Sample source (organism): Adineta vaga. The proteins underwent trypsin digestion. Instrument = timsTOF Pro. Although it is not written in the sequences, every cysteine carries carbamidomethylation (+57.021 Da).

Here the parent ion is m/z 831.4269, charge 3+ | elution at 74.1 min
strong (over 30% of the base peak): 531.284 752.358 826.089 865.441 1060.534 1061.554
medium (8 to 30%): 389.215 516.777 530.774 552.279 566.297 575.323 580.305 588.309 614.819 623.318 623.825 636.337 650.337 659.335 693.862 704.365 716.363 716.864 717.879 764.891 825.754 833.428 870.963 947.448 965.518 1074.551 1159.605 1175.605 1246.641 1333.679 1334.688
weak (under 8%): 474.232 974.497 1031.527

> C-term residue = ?
Residue: lysine (K).

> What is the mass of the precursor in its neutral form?
First m/z − 1.00728, then × 3: 2491.259 Da.

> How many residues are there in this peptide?
Length: 23 residues.

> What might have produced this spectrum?
* KTMTLEDQIVSANPVLEAYGNAK, 0.99

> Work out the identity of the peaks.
{"389.22": "y4", "474.23": "b8²⁺", "530.77": "b9²⁺", "531.28": "y10²⁺", "552.28": "y5", "575.32": "b5", "580.31": "b10²⁺", "588.31": "y11²⁺", "614.82": "b11-H2O²⁺", "623.32": "y6", "623.83": "b11²⁺", "650.34": "b12-H2O²⁺", "659.34": "b12²⁺", "704.37": "b6", "716.36": "b13²⁺", "716.86": "b13²⁺ 13C", "752.36": "y7", "764.89": "b14²⁺", "825.75": "precursor-NH3³⁺", "826.09": "precursor-NH3³⁺ 13C", "865.44": "y8", "870.96": "b16²⁺", "947.45": "b8", "1060.53": "b9", "1061.55": "y10", "1159.61": "b10", "1175.61": "y11", "1246.64": "b11", "1333.68": "y13", "1334.69": "y13 13C"}